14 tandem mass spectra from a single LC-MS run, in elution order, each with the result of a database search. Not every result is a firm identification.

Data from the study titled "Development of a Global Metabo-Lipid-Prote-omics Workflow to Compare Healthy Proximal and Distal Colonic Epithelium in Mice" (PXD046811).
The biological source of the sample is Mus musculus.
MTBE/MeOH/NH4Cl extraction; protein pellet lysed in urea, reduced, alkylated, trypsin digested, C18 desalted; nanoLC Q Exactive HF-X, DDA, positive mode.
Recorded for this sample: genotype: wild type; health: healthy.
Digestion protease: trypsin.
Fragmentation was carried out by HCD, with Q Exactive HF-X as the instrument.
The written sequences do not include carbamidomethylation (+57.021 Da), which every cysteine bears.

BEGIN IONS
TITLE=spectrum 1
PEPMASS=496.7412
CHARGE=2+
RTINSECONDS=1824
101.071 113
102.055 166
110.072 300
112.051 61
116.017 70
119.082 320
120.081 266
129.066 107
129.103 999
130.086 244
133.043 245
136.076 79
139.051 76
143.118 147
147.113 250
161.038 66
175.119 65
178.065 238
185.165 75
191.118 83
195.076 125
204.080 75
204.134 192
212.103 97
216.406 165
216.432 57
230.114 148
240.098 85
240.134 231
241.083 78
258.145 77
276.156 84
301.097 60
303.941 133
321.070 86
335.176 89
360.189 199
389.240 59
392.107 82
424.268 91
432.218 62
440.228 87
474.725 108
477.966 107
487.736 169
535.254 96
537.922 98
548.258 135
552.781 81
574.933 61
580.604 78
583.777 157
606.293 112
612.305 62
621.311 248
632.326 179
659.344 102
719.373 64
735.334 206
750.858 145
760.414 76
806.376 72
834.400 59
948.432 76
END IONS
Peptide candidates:
1. KADCELEK | 75%
Fragment matches: y1-H2O at 129.103, y1 at 147.113, Imm-C(cam) at 133.043, y1-NH3 at 130.086, precursor-H2O++ at 487.736, Imm-E at 102.055, y2 at 276.156, y2-H2O at 258.145, y3 at 389.240

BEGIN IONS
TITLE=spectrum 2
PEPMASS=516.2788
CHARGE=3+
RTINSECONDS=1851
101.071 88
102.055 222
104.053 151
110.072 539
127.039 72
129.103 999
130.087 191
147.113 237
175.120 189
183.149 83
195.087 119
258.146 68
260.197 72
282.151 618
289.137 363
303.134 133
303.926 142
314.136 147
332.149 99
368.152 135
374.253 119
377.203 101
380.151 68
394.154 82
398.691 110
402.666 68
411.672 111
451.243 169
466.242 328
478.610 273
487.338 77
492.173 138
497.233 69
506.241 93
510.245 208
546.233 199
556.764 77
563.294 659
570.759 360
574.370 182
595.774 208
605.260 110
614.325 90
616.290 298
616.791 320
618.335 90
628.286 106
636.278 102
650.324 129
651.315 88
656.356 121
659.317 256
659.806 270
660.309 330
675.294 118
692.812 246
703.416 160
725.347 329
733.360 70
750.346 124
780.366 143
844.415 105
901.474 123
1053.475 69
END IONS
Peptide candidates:
1. LRNTETEESLAKR | 90%
Theoretical neutral mass: 1545.8111 Da
Fragment matches: Imm-E at 102.055, y1 at 175.120, y5 at 574.370, y6 at 703.416, y3 at 374.253, b7 at 844.415, b5 at 614.325, y4 at 487.338

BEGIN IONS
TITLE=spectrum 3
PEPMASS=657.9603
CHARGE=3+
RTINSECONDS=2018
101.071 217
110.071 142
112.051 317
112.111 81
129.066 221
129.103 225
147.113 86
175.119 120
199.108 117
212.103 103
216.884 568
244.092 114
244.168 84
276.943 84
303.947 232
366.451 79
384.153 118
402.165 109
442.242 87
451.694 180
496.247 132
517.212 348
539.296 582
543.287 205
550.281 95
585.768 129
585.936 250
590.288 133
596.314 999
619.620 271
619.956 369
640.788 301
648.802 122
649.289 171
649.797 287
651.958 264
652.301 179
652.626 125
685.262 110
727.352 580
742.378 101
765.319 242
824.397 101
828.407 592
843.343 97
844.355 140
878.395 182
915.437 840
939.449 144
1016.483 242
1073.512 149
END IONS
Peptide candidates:
1. DTPPRKEDMHLDDCSR | 90%
Theoretical neutral mass: 1970.8575 Da
Fragment matches: y15+++ isotope at 619.956, y8++ at 517.212, y15+++ at 619.620, precursor-H2O+++ at 651.958, y14+++ at 585.936, y6 at 765.319, y14++ at 878.395, y7++ at 451.694, b11-NH3++ at 652.301, b8 at 939.449, Imm-H at 110.071, y1 at 175.119
Further peaks fit a co-eluting peptide: GADGTSTM[Oxidation]GPPGPR [z=2] - b2 at 129.066, b3 at 244.092, b5 at 402.165, y7 at 727.352, y8 at 828.407, y9 at 915.437, y10 at 1016.483

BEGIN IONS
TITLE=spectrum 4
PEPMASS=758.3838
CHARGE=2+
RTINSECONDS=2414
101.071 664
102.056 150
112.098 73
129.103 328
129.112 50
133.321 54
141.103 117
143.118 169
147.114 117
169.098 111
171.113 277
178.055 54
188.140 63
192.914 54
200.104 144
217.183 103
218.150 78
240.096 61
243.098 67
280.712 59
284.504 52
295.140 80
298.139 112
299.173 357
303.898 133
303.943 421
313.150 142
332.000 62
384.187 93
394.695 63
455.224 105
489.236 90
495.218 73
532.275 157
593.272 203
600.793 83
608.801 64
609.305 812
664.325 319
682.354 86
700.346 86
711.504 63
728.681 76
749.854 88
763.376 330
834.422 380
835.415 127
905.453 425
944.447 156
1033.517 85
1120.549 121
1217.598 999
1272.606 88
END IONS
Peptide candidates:
1. VAQPSQAAGINTCAK | 99%
Theoretical neutral mass: 1514.7511 Da
Fragment matches: y12 at 1217.598, y12++ at 609.305, Imm-Q at 101.071, y9 at 905.453, y8 at 834.422, b3 at 299.173, y7 at 763.376, y1-H2O at 129.103, y13-H2O++ at 664.325, b2 at 171.113, y5 at 593.272, a2 at 143.118, int AQ at 200.104, int QPS at 313.150, y11 at 1120.549, y1 at 147.114, int PSQAA at 455.224, int AQPS at 384.187, y14-NH3++ at 700.346, b7 at 682.354, y10 at 1033.517, y12-NH3++ at 600.793, int QPS-H2O at 295.140, y2 at 218.150

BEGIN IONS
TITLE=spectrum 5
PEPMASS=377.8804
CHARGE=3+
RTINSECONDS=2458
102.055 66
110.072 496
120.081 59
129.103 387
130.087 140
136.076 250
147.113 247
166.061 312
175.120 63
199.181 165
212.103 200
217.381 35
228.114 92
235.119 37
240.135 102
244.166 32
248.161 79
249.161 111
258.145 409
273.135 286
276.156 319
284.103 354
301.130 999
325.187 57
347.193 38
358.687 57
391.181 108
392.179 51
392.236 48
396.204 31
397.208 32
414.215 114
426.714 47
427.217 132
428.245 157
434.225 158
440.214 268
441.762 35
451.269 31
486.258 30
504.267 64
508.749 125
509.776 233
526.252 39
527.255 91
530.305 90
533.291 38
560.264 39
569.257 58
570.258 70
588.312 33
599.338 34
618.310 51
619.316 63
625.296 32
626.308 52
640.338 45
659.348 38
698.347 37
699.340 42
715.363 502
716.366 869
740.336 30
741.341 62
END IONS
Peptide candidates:
1. LKDLEVSAEK | 99%
Theoretical neutral mass: 1130.6183 Da
Fragment matches: y2-H2O at 258.145, y1-H2O at 129.103, y2 at 276.156, y1 at 147.113, y9++ at 509.776, y4 at 434.225, y1-NH3 at 130.087, Imm-E at 102.055, y3 at 347.193, y5 at 533.291, b5 at 599.338

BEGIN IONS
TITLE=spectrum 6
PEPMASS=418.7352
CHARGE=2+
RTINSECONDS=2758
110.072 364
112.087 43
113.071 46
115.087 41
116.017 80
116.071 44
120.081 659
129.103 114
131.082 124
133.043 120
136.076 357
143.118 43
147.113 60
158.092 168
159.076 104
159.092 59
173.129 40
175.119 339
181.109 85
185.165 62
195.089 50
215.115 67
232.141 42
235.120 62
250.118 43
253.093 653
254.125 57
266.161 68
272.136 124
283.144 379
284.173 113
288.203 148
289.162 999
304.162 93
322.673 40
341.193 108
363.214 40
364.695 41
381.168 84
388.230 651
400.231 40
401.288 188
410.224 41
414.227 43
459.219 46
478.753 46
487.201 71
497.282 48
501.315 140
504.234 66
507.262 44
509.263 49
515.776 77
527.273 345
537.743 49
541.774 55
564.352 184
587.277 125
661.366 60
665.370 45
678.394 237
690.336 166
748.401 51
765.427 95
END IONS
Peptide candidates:
1. ASNYIIR | 99%
Theoretical neutral mass: 835.4552 Da
Fragment matches: Imm-Y at 136.076, y1 at 175.119, y5 at 678.394, y3 at 401.288, y4 at 564.352, y1-NH3 at 158.092, y2 at 288.203, a2 at 131.082, b2 at 159.076, y6 at 765.427, y5-NH3 at 661.366, y6-NH3 at 748.401, Imm-R-NH3 at 112.087, precursor-NH3++ at 410.224

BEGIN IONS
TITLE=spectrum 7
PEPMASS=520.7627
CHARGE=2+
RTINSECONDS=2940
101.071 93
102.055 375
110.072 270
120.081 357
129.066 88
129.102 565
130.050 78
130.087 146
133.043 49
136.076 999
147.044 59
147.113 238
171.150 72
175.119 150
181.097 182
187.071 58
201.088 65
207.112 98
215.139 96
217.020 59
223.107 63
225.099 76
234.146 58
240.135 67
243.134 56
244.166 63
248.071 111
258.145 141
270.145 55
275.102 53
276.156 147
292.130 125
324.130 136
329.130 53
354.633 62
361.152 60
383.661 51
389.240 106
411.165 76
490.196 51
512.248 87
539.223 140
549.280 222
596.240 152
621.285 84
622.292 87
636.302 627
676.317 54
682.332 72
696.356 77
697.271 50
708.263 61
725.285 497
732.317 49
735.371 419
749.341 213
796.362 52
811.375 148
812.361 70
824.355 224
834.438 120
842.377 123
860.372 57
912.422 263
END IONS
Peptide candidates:
1. KTESWFSR | 90%
Theoretical neutral mass: 1039.5087 Da
Fragment matches: Imm-E at 102.055, Imm-F at 120.081, y7 at 912.422, y1 at 175.119, y6 at 811.375, precursor-NH3++ at 512.248, y5 at 682.332
Further peaks fit a co-eluting peptide: DAHSQGEVVSCLEK [z=3] - y1 at 147.113, b2 at 187.071, y2 at 276.156, b3 at 324.130, y3 at 389.240, b4 at 411.165, b5 at 539.223, b6 at 596.240, y5 at 636.302, b7 at 725.285, y6 at 735.371, b8 at 824.355, y7 at 834.438

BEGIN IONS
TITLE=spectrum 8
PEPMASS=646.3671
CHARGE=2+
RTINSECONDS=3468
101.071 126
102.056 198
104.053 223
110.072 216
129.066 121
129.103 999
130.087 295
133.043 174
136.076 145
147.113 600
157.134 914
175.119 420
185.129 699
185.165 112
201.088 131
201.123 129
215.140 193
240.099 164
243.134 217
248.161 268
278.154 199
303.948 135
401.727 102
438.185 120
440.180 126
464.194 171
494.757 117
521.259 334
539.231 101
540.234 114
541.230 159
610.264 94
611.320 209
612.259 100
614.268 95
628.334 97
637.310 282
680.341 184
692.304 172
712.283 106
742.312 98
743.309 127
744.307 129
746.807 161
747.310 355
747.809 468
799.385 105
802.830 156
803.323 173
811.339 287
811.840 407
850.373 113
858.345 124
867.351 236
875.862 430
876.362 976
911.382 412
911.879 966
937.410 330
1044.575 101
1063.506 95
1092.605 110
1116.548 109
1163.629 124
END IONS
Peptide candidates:
1. KAVEQFVLETK | 90%
Theoretical neutral mass: 1290.7184 Da
Fragment matches: y1-H2O at 129.103, y1 at 147.113, y1-NH3 at 130.087, y2 at 248.161, Imm-E at 102.056, Imm-Q at 101.071, y10 at 1163.629, y9 at 1092.605, b7++ at 401.727, b9 at 1044.575

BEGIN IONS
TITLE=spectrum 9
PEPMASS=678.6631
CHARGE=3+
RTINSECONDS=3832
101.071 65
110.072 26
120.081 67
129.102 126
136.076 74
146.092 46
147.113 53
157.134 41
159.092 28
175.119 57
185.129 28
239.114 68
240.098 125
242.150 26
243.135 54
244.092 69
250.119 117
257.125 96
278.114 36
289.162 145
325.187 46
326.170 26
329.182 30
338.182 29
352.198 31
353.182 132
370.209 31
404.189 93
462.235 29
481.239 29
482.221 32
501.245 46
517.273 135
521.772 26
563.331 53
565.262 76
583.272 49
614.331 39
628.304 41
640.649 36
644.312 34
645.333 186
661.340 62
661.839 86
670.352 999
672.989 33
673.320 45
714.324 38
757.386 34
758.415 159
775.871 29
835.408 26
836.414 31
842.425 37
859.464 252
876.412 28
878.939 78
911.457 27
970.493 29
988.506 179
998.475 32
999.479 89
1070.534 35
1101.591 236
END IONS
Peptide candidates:
1. NYGWKVEDTVKHDWEK | 90%
Theoretical neutral mass: 2032.9643 Da
Fragment matches: y1-H2O at 129.102, a2 at 250.119, y14++ at 878.939, Imm-Y at 136.076, y1 at 147.113, precursor-NH3+++ isotope at 673.320, y5 at 714.324, y6 at 842.425, b2 at 278.114, y15+++ at 640.649, y12++ at 757.386, precursor-NH3+++ at 672.989, y3 at 462.235, Imm-W at 159.092, y8++ at 521.772, Imm-H at 110.072
Further peaks fit a co-eluting peptide: QQLETLQLDGGR [z=2] - y1 at 175.119, b2 at 257.125, y3 at 289.162, b3 at 370.209, y4 at 404.189, y5 at 517.273, y6 at 645.333, y7 at 758.415, y8 at 859.464, y9 at 988.506, y10 at 1101.591

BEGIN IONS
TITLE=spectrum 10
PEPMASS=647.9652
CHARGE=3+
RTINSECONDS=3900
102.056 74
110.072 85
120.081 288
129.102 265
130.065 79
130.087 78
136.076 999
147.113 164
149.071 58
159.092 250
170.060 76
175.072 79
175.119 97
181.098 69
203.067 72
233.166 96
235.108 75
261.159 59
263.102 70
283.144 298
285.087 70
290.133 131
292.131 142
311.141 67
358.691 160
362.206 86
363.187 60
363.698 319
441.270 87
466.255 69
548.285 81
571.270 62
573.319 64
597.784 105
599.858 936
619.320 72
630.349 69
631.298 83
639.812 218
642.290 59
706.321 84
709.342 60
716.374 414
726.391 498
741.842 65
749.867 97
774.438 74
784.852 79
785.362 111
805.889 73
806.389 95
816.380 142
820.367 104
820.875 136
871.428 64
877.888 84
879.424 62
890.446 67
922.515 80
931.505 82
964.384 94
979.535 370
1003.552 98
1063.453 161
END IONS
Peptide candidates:
1. YFSGAHEGDVYPAWSQK | 99%
Theoretical neutral mass: 1940.8693 Da
Fragment matches: Imm-Y at 136.076, y6 at 716.374, a2 at 283.144, Imm-F at 120.081, y1-H2O at 129.102, Imm-W at 159.092, y1 at 147.113, b10 at 1063.453, y6++ at 358.691, int FSG at 292.131, y15++ at 816.380, b9 at 964.384, y3 at 362.206, Imm-H at 110.072, y11-H2O++ at 631.298, y4 at 548.285, y1-NH3 at 130.087, Imm-E at 102.056, y5 at 619.320, b2 at 311.141, precursor-NH3+++ at 642.290
Further peaks fit a co-eluting peptide: WMGPVPPTANAR [z=2] - y1 at 175.119, b5 at 571.270, y7 at 726.391, y9 at 922.515, y10 at 979.535

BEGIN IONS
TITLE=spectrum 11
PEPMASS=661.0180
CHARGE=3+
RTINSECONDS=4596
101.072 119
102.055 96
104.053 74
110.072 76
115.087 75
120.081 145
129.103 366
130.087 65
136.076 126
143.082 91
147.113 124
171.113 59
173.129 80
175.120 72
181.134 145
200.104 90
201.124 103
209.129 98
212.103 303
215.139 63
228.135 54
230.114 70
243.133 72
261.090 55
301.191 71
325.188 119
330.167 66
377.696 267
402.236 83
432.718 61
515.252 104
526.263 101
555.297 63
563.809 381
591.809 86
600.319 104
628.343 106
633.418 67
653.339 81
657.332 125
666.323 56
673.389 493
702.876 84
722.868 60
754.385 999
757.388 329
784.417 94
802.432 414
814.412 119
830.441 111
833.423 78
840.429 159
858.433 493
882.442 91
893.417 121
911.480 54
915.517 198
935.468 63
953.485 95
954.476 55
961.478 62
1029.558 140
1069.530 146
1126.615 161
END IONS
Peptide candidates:
1. AASISAVSLEVAQPGPSSGPR | 90%
Theoretical neutral mass: 1980.0276 Da
Fragment matches: y8 at 754.385, b3-H2O at 212.103, y8++ at 377.696, y7 at 657.332, b4-H2O at 325.188, Imm-Q at 101.072, Imm-E at 102.055, y10 at 953.485, y9 at 882.442, b2 at 143.082, y4-NH3++ at 200.104, a2 at 115.087, y1 at 175.120, b3 at 230.114, int SLE at 330.167, y10-H2O at 935.468, y9-H2O++ at 432.718, b10-H2O at 911.480
Further peaks fit a co-eluting peptide: GSRVDIETPNLEGTLTGPK [z=3] - y1 at 147.113, y4 at 402.236, b6 at 628.343, y7 at 673.389, b7 at 757.388, y8 at 802.432, b8 at 858.433, y9 at 915.517, y10 at 1029.558, b10 at 1069.530, y11 at 1126.615

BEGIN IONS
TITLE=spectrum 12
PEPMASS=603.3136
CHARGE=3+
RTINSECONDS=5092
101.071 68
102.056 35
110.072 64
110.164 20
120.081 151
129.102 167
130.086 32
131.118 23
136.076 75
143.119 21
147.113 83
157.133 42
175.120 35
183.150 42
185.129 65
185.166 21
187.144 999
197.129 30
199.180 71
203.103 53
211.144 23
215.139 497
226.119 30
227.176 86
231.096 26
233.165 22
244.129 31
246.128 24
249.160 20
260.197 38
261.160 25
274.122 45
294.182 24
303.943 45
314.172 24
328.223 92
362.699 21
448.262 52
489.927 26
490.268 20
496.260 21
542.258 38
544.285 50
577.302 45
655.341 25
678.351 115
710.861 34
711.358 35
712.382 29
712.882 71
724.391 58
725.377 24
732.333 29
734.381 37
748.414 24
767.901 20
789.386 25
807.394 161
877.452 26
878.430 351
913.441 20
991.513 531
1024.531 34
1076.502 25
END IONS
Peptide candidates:
1. ICLFVVYSTHADQVR | 60%
Fragment matches: Imm-F at 120.081, Imm-Y at 136.076, Imm-Q at 101.071, Imm-H at 110.072, b2 at 274.122, y1 at 175.120, y12++ at 711.358, b7-H2O at 877.452, y9 at 1076.502, y6 at 725.377, a2 at 246.128, y13++ at 767.901, y8 at 913.441
Further peaks fit a co-eluting peptide: TILAETEGMLK [z=2] - y1 at 147.113, b2 at 215.139, y2 at 260.197, b3 at 328.223, y5 at 577.302, y6 at 678.351, y7 at 807.394, y8 at 878.430, y9 at 991.513

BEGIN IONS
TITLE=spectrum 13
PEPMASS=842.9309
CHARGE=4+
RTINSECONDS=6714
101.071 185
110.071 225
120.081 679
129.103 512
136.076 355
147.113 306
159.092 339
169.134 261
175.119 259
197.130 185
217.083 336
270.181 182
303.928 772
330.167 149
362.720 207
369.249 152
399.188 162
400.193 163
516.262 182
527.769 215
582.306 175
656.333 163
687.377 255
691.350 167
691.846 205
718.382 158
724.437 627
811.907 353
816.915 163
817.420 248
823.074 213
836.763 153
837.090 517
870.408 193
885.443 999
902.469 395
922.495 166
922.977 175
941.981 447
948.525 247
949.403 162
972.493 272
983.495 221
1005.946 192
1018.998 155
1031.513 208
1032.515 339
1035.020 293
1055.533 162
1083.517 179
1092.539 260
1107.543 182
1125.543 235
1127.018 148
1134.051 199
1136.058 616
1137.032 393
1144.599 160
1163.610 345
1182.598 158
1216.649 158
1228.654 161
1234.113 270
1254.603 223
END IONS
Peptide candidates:
1. LNKDNLGFPVSDWLFSTWHYSHPPLLER | 90%
Theoretical neutral mass: 3367.6778 Da
Fragment matches: y14++ at 885.443, Imm-F at 120.081, y6 at 724.437, y18++ at 1136.058, y15++ at 941.981, b8 at 902.469, Imm-Y at 136.076, y13++ at 811.907, Imm-W at 159.092, y16++ at 1035.020, y20++ at 1234.113, int PV-CO at 169.134, y17++ at 1092.539, y1 at 175.119, y8 at 948.525, Imm-H at 110.071, b21++ at 1254.603, y20+++ at 823.074, y6++ at 362.720, int PV at 197.130, y17-H2O++ at 1083.517, int PVSD at 399.188

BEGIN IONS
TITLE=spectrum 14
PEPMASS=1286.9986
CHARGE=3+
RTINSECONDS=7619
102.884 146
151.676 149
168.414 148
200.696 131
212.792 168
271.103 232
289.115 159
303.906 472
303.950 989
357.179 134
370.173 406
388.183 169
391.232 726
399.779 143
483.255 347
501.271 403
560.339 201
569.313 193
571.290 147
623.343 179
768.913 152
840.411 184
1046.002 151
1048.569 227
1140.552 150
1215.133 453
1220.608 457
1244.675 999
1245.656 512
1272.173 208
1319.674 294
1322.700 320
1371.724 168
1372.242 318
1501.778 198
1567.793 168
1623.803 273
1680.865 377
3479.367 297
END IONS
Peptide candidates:
1. SGGSVLLNEMEVTLPHVAASFSIFQPSSYHIVVNTK | 60%
Fragment matches: y11 at 1244.675, y22++ at 1215.133, b5-H2O at 370.173, b6 at 501.271, b6-H2O at 483.255, b4-H2O at 271.103, y5 at 560.339, y27++ at 1501.778, b9-NH3 at 840.411, b5 at 388.183, y25++ at 1371.724, b4 at 289.115, int LNE at 357.179